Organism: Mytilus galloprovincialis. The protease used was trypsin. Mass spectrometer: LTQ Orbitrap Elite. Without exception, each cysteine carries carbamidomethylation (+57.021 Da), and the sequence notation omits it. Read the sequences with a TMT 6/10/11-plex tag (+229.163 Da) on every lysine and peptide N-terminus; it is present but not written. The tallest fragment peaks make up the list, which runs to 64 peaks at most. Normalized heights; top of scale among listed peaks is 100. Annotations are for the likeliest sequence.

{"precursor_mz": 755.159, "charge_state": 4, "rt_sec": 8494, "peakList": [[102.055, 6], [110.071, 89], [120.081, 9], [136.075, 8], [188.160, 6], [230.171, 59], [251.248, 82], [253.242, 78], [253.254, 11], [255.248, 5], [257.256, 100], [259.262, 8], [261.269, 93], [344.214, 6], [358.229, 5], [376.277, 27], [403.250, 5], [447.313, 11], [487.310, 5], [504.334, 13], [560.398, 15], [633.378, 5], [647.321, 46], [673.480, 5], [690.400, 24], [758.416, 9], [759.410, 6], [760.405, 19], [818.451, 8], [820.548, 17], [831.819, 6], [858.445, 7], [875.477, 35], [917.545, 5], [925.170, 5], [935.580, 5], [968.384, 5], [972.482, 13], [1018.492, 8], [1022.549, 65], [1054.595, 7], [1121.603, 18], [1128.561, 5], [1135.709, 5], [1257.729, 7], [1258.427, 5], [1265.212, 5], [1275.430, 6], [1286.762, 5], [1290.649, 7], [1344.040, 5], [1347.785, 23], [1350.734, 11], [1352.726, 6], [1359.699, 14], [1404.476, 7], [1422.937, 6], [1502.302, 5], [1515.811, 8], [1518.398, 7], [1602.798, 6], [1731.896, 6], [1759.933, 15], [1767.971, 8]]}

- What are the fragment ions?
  [(376.277, "y1 +K"), (504.334, "y2 +Q"), (633.378, "y3 +E"), (690.400, "y4 +G"), (818.451, "y5 +Q"), (875.477, "y6 +G"), (1022.549, "y7 +F"), (1121.603, "y8 +V"), (358.229, "b1 +Q"), (1257.729, "b6"), (1515.811, "b8 +EE"), (758.416, "b8²⁺"), (1759.933, "b10 +PF"), (487.310, "y2-NH3"), (858.445, "y6-NH3"), (102.055, "imm(E)"), (110.071, "imm(H)"), (120.081, "imm(F)"), (230.171, "cleaved tag")]

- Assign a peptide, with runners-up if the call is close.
  QIKNEWEEPFHVFGQGEQK
Match confidence: firm

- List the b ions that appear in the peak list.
  b1, b6, b8 and b10.

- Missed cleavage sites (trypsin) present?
  1, C-terminal to K3.